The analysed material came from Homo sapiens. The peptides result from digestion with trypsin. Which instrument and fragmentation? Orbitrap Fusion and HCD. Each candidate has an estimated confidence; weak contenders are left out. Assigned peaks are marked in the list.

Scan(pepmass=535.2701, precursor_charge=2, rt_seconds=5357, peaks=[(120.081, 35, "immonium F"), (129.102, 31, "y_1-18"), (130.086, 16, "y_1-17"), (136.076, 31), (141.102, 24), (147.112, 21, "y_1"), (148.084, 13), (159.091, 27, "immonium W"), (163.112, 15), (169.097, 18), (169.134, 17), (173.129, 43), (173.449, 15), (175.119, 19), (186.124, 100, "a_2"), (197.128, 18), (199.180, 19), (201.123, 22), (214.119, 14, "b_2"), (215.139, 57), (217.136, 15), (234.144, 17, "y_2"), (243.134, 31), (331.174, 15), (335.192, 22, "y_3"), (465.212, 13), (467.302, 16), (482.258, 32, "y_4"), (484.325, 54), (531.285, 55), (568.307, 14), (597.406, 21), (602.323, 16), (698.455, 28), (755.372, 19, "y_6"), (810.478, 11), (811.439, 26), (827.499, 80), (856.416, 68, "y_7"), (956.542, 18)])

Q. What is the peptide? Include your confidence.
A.
  NVTSWFTSK: confident, 99%
Another precursor seems to contribute: LEETLPVIR, 2+, precursor 535.32. Ions: y_1 175.12, b_2 243.13, y_4 484.33, y_5 597.41, y_6 698.46, y_7 827.50, y_8 956.54